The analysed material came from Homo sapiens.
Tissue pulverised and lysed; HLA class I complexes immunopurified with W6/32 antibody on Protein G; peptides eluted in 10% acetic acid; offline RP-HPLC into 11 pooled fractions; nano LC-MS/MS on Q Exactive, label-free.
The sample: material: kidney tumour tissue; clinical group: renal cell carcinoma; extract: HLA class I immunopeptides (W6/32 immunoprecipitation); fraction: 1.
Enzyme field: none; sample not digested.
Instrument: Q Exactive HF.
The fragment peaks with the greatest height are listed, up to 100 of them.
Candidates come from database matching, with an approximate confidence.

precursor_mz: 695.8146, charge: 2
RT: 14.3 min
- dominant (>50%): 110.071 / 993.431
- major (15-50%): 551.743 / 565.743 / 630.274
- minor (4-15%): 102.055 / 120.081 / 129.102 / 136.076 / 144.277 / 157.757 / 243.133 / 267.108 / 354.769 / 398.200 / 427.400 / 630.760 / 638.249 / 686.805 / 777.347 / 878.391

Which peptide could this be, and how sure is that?
1) RENTEFTDHEL (prob. 99%)

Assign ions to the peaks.
110.071 → Imm-H
993.431 → b8
630.274 → b5
565.743 → b9^2+
878.391 → b7
120.081 → Imm-F
267.108 → int(HE)
777.347 → b6
243.133 → y2-H2O
686.805 → p-H2O^2+
102.055 → Imm-E
398.200 → y3

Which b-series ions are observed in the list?
b5, b6, b7, b8 and b9.

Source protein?
Hippocalcin-like protein 1 (HPCAL1, P37235), residues 17 to 27.

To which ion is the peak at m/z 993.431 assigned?
m/z 993.431 is identified as b8, representing the first 8 residues (RENTEFTD), charge 1+.